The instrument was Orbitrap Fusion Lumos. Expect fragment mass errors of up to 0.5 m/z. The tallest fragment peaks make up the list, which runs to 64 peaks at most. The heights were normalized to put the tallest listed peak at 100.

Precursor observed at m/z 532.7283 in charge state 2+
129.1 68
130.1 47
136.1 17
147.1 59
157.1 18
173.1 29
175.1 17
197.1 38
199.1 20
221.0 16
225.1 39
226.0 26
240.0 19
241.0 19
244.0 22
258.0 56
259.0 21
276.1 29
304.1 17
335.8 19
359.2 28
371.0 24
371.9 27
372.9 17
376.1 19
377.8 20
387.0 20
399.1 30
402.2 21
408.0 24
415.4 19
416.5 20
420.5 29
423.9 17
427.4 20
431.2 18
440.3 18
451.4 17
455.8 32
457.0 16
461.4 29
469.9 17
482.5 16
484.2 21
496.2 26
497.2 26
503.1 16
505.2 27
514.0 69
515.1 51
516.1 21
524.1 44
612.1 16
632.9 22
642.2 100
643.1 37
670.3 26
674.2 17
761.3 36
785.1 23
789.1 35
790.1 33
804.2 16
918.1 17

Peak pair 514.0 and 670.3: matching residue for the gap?
Observed difference: 156.3. Matching residue: arginine (R). Residue mass: 156.1.

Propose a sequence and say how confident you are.
QEHRGT(+79.97)EK
Certainty: 98%

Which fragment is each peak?
514.0 y4, 129.1 y1-H2O, 147.1 y1, 258.0 b2, 524.1 p-H2O 2+, 789.1 b6, 276.1 y2, 359.2 y3-H3PO4, 496.2 y4-H2O, 670.3 y5, 335.8 y5 2+, 241.0 b2-NH3, 240.0 b2-H2O

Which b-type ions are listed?
b2 and b6.

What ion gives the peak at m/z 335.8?
The peak at m/z 335.8 is assigned to y5 2+, which represents the last 5 residues (RGTEK), charge 2+.

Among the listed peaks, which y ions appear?
y1, y2, y4 and y5.